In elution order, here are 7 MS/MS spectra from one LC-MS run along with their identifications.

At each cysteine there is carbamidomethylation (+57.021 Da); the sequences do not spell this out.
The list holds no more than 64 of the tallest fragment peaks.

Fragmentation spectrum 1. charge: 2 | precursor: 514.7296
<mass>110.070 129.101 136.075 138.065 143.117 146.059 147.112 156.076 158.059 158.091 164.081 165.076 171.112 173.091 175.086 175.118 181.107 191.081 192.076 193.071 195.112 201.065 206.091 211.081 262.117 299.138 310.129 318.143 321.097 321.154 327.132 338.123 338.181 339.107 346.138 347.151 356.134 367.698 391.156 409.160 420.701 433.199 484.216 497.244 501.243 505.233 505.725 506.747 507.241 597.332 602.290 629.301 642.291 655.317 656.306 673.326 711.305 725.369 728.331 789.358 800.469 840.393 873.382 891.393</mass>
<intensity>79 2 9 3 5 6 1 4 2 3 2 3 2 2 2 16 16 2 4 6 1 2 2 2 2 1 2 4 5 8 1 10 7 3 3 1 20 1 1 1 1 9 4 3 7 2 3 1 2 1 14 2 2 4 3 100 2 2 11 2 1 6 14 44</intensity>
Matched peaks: y5+ 673.326, imm(H) 110.070, y6+ 891.393, b2+ 356.134, y1+ 175.118, y4+ 602.290, y6-H2O+ 873.382, b2-H2O+ 338.123, imm(Y) 136.075, y2-NH3+ 321.154, y2+ 338.181, y3+ 501.243, y3-NH3+ 484.216, y5-H2O+ 655.317, y5-NH3+ 656.306, y1-NH3+ 158.091, precursor-H2O++ 505.725, int(AT) 173.091, int(YY) 327.132, int(W(diox)AT) 391.156, b3-H2O+ 409.160, int(YY-CO) 299.138
Peptide call: HW(diox)ATYYR
Estimated confidence: highly likely
Other contenders: -
Explained intensity: 72%
Bonds covered: 6 of 6
Source protein: RagB/SusD domain protein (Fjoh_0404, A5FMX2)

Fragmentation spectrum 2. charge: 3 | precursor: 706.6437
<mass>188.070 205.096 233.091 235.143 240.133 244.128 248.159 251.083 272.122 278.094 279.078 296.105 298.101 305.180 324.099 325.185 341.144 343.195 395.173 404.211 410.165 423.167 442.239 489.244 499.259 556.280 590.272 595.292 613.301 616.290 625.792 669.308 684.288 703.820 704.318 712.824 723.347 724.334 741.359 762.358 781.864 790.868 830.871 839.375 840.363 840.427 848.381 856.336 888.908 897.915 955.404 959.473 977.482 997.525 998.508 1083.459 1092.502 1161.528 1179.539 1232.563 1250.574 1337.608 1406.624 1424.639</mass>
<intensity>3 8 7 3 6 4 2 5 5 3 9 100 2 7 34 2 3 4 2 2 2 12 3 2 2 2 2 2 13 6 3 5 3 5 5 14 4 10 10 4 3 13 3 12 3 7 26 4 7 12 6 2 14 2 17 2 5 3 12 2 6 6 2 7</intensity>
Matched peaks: a2+ 296.105, b2+ 324.099, y18++ 848.381, y10+ 977.482, y15++ 712.824, y7+ 613.301, y17++ 790.868, y18-H2O++ 839.375, b3+ 423.167, y19++ 897.915, y12+ 1179.539, y8+ 741.359, y8-NH3+ 724.334, y3+ 305.180, y15+ 1424.639, y19-H2O++ 888.908, y9+ 840.427, y13+ 1250.574, y14+ 1337.608, y11+ 1092.502, y14++ 669.308, int(VN(deam)G) 272.122, y15-NH3++ 704.318, y15-H2O++ 703.820, y8-H2O+ 723.347, int(GVS) 244.128, y16++ 762.358, y17-H2O++ 781.864, y13++ 625.792, y4+ 442.239, y12-H2O+ 1161.528, y13-H2O+ 1232.563, y5+ 499.259, y2+ 248.159, a3+ 395.173, y6+ 556.280, y12++ 590.272, y15-H2O+ 1406.624, y7-H2O+ 595.292, y10++ 489.244, y10-H2O+ 959.473
Peptide call: CYVN(deam)GVSSASDHVQGGGHGTK
Estimated confidence: highly likely
Other contenders: -
Explained intensity: 79%
Bonds covered: 18 of 20
Source protein: Peptidase subfamily S8A (Fjoh_2639, A5FGK5)

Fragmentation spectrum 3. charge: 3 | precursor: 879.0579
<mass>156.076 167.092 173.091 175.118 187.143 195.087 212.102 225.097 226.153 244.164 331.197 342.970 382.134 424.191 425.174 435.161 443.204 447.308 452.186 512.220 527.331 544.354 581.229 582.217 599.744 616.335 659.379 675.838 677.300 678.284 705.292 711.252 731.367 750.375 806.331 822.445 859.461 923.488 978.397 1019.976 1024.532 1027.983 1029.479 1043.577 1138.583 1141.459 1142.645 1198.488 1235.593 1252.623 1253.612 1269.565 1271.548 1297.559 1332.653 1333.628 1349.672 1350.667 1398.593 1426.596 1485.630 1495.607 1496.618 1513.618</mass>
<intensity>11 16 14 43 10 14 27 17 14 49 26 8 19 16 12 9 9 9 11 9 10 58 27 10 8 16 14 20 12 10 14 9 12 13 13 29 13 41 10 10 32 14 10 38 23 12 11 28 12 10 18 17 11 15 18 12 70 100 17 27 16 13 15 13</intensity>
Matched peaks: y11+ 1350.667, y4+ 544.354, y1+ 175.118, y7+ 923.488, y8+ 1024.532, y6+ 822.445, b5+ 581.229, y9+ 1138.583, y11++ 675.838, y11-H2O+ 1332.653, y10+ 1253.612, a4+ 424.191, int(GH-CO) 167.092, y5+ 659.379, y17++ 1027.983, int(GH) 195.087, a2+ 173.091, b14++ 806.331, y10-H2O+ 1235.593, y11-NH3+ 1333.628, b4+ 452.186, y4-NH3+ 527.331, b4-NH3+ 435.161
Peptide call: AENHEFSFEGHPN(deam)NTTYDQLKR
Estimated confidence: highly likely
Other contenders: AENHEFSFEGHPNN(deam)TTYDQLKR [less likely]
These differ only in where the modification sits.
Explained intensity: 45%
Bonds covered: 11 of 21
Source protein: Coproporphyrinogen-III oxidase (Fjoh_2542, A5FGU6)

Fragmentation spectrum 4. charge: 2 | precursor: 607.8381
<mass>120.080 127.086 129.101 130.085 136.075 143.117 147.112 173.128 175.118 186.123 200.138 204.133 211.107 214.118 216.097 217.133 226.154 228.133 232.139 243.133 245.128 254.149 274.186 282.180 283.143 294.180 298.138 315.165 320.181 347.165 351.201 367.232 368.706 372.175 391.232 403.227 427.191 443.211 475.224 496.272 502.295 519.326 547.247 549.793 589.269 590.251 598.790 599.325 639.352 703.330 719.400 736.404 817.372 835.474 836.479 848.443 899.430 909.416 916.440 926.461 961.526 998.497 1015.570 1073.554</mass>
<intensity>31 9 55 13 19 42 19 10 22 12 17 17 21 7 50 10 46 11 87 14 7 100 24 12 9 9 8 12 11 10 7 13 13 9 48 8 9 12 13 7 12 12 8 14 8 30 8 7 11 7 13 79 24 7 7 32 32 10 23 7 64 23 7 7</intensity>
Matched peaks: b2+ 254.149, y8+ 961.526, y1-H2O+ 129.101, y3+ 391.232, a2+ 226.154, y7+ 848.443, imm(F) 120.080, y1+ 147.112, b3+ 367.232, y6+ 719.400, y1-NH3+ 130.085, y4+ 519.326, y4-NH3+ 502.295, int(IEEA) 443.211, y2+ 294.180, int(IEE) 372.175, y6-H2O++ 351.201, precursor-NH3++ 599.325, b4+ 496.272
Peptide call: (+26)-VQIEEAKPFK
Estimated confidence: highly likely
Other contenders: -
Explained intensity: 39%
Bonds covered: 7 of 9
Source protein: OsmC family protein (Fjoh_1495, A5FJU7)

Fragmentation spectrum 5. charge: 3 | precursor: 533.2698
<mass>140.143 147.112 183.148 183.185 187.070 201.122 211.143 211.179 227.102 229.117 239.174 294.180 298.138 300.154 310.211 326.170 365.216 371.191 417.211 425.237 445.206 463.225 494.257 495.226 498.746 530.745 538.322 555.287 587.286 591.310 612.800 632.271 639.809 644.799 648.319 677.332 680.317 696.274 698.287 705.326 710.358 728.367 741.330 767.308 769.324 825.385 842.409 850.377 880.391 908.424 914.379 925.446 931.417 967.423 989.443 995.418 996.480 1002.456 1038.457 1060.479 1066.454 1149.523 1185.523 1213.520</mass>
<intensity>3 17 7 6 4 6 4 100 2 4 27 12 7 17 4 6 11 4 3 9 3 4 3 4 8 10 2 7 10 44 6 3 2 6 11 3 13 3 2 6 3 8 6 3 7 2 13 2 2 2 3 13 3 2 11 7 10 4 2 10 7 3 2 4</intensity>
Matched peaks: a2+ 211.179, y5+ 591.310, b2+ 239.174, y1+ 147.112, int(LAD) 300.154, y7+ 842.409, y8-CH4SO+ 925.446, y12++ 680.317, y2+ 294.180, y8+ 989.443, y3+ 365.216, y12-CH4SO++ 648.319, y10++ 587.286, y9++ 530.745, y9+ 1060.479, y9-CH4SO+ 996.480, b4+ 425.237, y6+ 728.367, y9-CH4SO++ 498.746, y10-CH4SO++ 555.287, int(PEA) 298.138, int(DL-CO) 201.122, y11++ 644.799, y11-CH4SO++ 612.800, y8++ 495.226, int(ADLA) 371.191, int(AD) 187.070, b3+ 310.211, int(DL) 229.117, y8-CH4SO++ 463.225, int(PEAF) 445.206, y6-H2O+ 710.358, y4+ 494.257, int(PE) 227.102, y7-NH3+ 825.385, b5+ 538.322
Peptide call: (+26)-VLADLAM(ox)NHPEAFK
Estimated confidence: highly likely
Other contenders: -
Explained intensity: 80%
Bonds covered: 12 of 13
Source protein: Large ribosomal subunit protein bL20 (rplT, A5FP04)

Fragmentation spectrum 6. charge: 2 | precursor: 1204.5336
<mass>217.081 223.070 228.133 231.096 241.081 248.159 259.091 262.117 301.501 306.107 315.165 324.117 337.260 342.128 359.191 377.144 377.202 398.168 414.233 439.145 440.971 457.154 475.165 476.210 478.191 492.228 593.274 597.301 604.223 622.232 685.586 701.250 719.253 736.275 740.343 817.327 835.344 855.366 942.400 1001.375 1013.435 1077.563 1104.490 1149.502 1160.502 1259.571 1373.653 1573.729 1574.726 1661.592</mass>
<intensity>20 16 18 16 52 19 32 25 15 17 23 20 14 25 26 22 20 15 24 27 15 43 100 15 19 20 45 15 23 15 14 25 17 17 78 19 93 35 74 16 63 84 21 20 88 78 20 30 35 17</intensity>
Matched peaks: b4+ 475.165, b7+ 835.344, y10+ 1160.502, y6+ 740.343, y11+ 1259.571, y8+ 942.400, y9+ 1013.435, b2-H2O+ 241.081, y5+ 593.274, b4-H2O+ 457.154, y7+ 855.366, y14+ iso1 1574.726, b2+ 259.091, y14+ 1573.729, y3-H2O+ 359.191, int(FN) 262.117, b3-H2O+ 342.128, int(VSNI) 414.233, b5-H2O+ 604.223, int(SNI) 315.165, int(DFN) 377.144, y3+ 377.202, y4+ 492.228, int(TD) 217.081, b10+ 1149.502, y2+ 248.159, b7-H2O+ 817.327, int(TDFN) 478.191, int(NI) 228.133, b6-NH3+ 719.253, b6+ 736.275, a2+ 231.096, b5+ 622.232, int(DFNV) 476.210
Peptide call: (ac)-DTTDFNVSNIVFASDFTDETK
Estimated confidence: highly likely
Other contenders: -
Explained intensity: 78%
Bonds covered: 15 of 20
Source protein: UspA domain protein (Fjoh_1627, A5FJF6)

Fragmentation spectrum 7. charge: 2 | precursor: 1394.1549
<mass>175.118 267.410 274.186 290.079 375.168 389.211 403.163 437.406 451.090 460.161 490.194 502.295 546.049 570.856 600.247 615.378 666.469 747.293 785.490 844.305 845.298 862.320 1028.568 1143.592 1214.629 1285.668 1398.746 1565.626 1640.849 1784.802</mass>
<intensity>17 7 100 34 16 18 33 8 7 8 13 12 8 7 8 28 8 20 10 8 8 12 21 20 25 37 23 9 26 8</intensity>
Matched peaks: y2+ 274.186, y12+ 1285.668, b2+ 290.079, b3+ 403.163, y5+ 615.378, y15+ 1640.849, y11+ 1214.629, y13+ 1398.746, y9+ 1028.568, y10+ 1143.592, b6+ 747.293, y3+ 389.211, y1+ 175.118, a3+ 375.168, b4+ 490.194, b7+ 862.320, y4+ 502.295, y7+ 785.490, b7-NH3+ 845.298, b7-H2O+ 844.305, int(SQED) 460.161
Peptide call: (fo)-M(ox)NLSQEDWVNQLAADENAVILDVR
Estimated confidence: highly likely
Other contenders: -
Explained intensity: 87%
Bonds covered: 17 of 23
Source protein: Rhodanese domain protein (Fjoh_4870, A5FAA0)

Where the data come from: Taxon: Flavobacterium johnsoniae UW101. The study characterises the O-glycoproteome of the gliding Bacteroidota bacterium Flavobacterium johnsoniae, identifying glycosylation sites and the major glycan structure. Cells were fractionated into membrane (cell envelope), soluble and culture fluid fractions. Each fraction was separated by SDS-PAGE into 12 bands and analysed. Experimental condition: strain: UW101; material: soluble fraction; extract: SDS-PAGE gel bands, trypsin digest. Digestion protease: trypsin. Source instrument: Orbitrap Fusion Lumos.